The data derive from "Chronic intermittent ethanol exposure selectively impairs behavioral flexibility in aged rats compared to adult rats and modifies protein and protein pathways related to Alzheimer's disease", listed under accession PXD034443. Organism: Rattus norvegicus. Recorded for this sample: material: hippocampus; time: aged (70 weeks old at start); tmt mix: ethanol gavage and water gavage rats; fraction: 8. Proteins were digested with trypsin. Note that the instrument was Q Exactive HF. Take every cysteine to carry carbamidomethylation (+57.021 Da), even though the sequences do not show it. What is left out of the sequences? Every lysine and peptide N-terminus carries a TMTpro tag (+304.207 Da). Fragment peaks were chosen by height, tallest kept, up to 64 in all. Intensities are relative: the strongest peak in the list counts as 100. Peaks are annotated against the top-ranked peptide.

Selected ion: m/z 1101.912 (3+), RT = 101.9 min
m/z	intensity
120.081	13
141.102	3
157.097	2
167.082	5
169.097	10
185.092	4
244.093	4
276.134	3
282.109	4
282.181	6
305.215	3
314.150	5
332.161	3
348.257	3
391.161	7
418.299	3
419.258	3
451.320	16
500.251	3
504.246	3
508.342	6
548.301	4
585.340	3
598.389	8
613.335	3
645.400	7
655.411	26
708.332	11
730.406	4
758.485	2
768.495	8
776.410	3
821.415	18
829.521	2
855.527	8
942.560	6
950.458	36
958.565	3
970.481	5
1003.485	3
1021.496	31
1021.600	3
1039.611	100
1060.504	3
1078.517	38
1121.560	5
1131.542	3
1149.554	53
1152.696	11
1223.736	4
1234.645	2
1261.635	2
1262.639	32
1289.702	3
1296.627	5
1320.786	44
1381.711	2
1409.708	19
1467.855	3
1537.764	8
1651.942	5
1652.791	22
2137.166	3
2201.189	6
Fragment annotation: 451.320: y1 +K; 598.389: y2 +F; 655.411: y3 +G; 768.495: y4 +L; 855.527: y5 +S; 942.560: y6 +S; 1039.611: y7 +P; 1152.696: y8 +L; 1223.736: y9 +A; 1320.786: y10 +P; 1467.855: y11 +F; 1651.942: y13 +PS; 419.258: b1 +N; 548.301: b2 +E; 708.332: b3 +C; 821.415: b4 +L; 950.458: b5 +E; 1021.496: b6 +A; 1078.517: b7 +G; 1149.554: b8 +A; 1262.639: b9 +L; 1409.708: b10 +F; 1537.764: b11 +Q; 1652.791: b12 +D; 1021.600: y7-H2O; 2137.166: y17-H2O; 1289.702: y22-H2O++; 1003.485: b6-H2O; 1060.504: b7-H2O; 1131.542: b8-H2O; 1121.560: a8; 1234.645: a9; 1381.711: a10; 141.102: PA-CO internal; 157.097: PS-CO internal; 167.082: PS-H2O internal; 169.097: PA internal; 185.092: PS internal; 244.093: QD internal; 276.134: FQ internal; 282.181: PAL internal; 314.150: PSF-H2O internal; 332.161: PSF internal; 391.161: FQD internal; 500.251: PSFPA internal; 504.246: LFQD internal; 613.335: PSFPAL internal; 120.081: Imm-F; 305.215: intact tag
ID: NECLEAGALFQDPSFPALPSSLGFK
Match confidence: very strong, 99%
Modifications: only the fixed ones
Formula: C138[13C]14H233N31[15N]4O44S
Monoisotopic mass: 3302.7142 Da
Matched intensity: 91%
Backbone bonds with an ion: 23 of 24
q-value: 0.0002
From protein: Calpain-2 catalytic subunit (Capn2, Q07009)
Location: 37-61
Organism: Rattus norvegicus
Measured neutral mass: 3302.714 Da